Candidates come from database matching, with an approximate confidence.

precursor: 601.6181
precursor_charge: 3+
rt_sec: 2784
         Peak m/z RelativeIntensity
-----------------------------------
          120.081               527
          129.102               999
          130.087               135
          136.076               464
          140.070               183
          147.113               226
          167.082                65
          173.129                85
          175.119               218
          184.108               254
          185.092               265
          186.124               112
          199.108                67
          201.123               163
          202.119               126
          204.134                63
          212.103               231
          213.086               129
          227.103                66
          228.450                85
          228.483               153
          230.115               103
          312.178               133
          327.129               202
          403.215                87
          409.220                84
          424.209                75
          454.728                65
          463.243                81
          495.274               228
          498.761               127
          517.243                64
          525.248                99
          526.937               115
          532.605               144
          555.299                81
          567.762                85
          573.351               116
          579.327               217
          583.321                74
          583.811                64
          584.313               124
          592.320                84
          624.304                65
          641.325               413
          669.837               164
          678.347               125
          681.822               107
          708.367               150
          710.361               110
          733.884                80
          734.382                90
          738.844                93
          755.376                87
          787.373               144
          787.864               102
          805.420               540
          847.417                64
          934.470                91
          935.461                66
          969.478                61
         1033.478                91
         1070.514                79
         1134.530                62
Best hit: QTPNDLTGEHSCIM[Oxidation]LK
Match confidence: 99%
Mods: oxidation on M14
Formula: C74H123N21O27S2
Precursor error: -0.8 ppm
Matched intensity: 32%
Bond coverage: 9 of 15
Organism: Homo sapiens
Precursor neutral mass: 1801.832 Da
Residues whose order the peaks leave open: Q1-T2, G8-E9, S11-L15
Peaks accounted for:
129.102,y1-H2O
130.087,y1-NH3
147.113,y1
202.119,a2
212.103,b2-H2O
213.086,b2-NH3
230.115,b2
424.209,y7^2
517.243,y9^2
525.248,y14^3
567.762,y10^2
624.304,y11^2
681.822,y12^2
710.361,y6
738.844,y13^2
755.376,y14-CH4SO^2
787.373,y14^2
847.417,y7
969.478,y9-CH4SO
1033.478,y9
1134.530,y10

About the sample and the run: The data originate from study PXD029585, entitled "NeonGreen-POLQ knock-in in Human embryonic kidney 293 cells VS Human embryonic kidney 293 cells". Taxon: Homo sapiens. Sample details: strain: HEK-293T; material: nuclear extract; extract: mNeonGreen-Trap immunoprecipitation. Enzymatic digestion was performed using trypsin. The spectra come from Orbitrap Exploris 480, and fragmentation was by HCD.